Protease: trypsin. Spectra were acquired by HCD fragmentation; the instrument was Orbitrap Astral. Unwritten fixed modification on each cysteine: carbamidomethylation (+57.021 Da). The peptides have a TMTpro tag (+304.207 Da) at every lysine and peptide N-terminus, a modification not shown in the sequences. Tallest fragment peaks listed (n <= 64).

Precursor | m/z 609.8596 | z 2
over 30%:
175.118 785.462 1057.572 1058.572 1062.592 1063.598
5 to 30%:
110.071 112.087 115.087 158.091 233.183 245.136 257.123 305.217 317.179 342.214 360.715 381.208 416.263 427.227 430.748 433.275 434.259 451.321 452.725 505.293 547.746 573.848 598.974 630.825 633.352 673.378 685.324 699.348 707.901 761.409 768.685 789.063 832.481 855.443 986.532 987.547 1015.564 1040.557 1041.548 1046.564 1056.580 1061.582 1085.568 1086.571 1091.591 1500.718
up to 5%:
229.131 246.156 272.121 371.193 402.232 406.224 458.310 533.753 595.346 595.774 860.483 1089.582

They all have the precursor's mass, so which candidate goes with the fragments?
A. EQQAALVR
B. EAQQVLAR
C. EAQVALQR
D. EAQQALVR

Choice B, EAQQVLAR.

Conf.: 0.99
Peaks accounted for:
112.087	imm(R-NH3)
158.091	y(1)-NH3
175.118	y(1)
229.131	y(2)-NH3
246.156	y(2)
342.214	y(3)-NH3
434.259	b(1)
458.310	y(4)
505.293	b(2)
633.352	b(3)
761.409	b(4)
785.462	y(7)
832.481	a(5)
860.483	b(5)